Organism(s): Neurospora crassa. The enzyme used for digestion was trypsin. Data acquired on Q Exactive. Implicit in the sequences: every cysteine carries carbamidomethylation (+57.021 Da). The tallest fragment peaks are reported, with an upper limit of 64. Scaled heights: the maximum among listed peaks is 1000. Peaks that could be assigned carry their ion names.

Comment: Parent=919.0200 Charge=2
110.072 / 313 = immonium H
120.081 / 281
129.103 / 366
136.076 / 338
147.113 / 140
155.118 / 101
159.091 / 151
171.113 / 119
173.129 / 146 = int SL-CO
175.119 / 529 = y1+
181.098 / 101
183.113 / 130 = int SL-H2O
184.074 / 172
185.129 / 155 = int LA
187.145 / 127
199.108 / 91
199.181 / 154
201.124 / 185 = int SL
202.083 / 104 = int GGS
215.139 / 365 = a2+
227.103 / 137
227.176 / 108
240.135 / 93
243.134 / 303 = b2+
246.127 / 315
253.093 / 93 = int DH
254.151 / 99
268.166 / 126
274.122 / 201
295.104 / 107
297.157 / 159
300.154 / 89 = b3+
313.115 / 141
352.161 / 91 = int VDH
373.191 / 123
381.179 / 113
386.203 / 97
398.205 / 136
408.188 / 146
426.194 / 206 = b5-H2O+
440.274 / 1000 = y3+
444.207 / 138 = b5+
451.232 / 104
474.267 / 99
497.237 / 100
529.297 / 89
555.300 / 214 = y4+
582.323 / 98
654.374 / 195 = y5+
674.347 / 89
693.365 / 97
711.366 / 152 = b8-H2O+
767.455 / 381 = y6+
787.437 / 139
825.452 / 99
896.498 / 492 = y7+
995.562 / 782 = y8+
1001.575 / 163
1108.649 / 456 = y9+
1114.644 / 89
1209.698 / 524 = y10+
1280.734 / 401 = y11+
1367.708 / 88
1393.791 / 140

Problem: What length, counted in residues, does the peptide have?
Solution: 17 amino acid residues.

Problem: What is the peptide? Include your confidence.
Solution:
1. LEGGSLATIVEIVDHKR | fairly high